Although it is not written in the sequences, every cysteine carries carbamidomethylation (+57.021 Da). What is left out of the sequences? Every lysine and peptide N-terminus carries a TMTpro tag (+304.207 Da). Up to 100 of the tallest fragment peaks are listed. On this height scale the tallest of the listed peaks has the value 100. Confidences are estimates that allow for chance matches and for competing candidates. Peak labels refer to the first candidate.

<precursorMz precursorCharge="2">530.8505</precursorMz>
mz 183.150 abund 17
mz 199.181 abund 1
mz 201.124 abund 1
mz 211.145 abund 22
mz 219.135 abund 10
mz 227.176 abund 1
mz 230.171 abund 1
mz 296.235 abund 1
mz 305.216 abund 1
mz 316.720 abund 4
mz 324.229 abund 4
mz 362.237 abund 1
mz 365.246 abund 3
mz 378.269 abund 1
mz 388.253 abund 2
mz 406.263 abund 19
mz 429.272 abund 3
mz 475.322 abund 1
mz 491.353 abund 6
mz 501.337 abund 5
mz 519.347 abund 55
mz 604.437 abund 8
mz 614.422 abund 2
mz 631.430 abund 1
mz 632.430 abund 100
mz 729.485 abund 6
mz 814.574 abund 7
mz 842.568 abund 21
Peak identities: 429.272 (y4), 406.263 (b1 +T), 519.347 (b2 +L), 632.430 (b3 +I), 729.485 (b4 +P), 501.337 (b2-H2O), 614.422 (b3-H2O), 378.269 (a1), 491.353 (a2), 604.437 (a3), 183.150 (internal-IP-CO), 199.181 (internal-LI-CO), 201.124 (internal-VT), 211.145 (internal-IP), 227.176 (internal-LI), 324.229 (internal-LIP), 305.216 (tag ion)
Match: TLIPVTI
Probability correct: 0.95
Molecular formula: C44[13C]7H90N8[15N]2O13
Backbone bonds with an ion: 4 of 6
From protein: CDC like kinase 4 (Clk4, F2Z3V2)
Residues: 99-105
Taxon: Mus musculus
Measured neutral mass: 1059.686 Da
Stretches of unproven order: V5-I7

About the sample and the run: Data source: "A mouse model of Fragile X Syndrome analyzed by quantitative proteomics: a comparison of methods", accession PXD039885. Source organism: Mus musculus. Conditions of this sample: material: cerebellum; tmt mix: wild type and Fmr1 knockout. For digestion, trypsin was used. Mass spectrometer Orbitrap Eclipse, fragmentation HCD.